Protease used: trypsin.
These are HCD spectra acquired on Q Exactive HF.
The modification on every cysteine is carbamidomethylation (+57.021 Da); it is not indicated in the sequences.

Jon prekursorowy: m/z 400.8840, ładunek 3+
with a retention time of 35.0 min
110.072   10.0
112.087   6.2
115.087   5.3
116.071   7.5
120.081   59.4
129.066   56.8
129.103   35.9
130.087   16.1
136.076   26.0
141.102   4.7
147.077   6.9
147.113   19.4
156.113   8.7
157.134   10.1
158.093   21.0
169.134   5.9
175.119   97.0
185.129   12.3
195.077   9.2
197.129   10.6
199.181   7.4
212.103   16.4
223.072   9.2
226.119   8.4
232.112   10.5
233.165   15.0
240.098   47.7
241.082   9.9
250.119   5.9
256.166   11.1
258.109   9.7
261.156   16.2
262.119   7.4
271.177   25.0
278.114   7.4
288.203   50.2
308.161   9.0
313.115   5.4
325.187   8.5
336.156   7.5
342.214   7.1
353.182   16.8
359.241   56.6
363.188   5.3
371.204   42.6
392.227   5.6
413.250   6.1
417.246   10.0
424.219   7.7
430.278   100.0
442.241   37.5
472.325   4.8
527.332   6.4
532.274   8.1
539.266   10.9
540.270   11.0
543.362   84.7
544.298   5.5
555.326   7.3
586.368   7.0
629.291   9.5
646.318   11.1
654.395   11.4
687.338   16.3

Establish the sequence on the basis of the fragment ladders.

Precursor m/z = 400.8840, charge = 3+, neutral mass = 1199.630 Da.

With water plus a proton (19.018) as the starting point, the y ladder from the C-terminus reads:
y1 175.119: +156.101 = R
y2 288.203: +113.084 = L/I
y3 417.246: +129.043 = E
y4 532.274: +115.028 = D
y5 646.318: +114.044 = N
End of the y ladder to MH+: 554.32 = a gap that this step does not resolve

Starting from a proton (1.007), the b series reads from the N-terminus:
b(n) 371.204: +370.197 = a gap that this step does not resolve
b(n) 442.241: +71.037 = A
b(n) 555.326: +113.085 = L/I

That gives <gap 370.197>ALNDELR; these steps do not settle the rest. Mass does not tell L from I, so L stands for either.

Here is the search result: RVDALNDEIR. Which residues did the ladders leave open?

The gap of 370.197 is RVD, calculated 370.196.
Calculated mass 1199.626 Da; observed 1199.630 Da.

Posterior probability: 99%
Marked peaks:
- immonium R-NH3, 112.087
- b2-NH3++, 120.081
- y1-NH3, 158.093
- y1, 175.119
- y2-NH3, 271.177
- y2, 288.203
- b3, 371.204
- y3, 417.246
- b4, 442.241
- a5, 527.332
- y4, 532.274
- b5, 555.326
- y5-NH3, 629.291
- y5, 646.318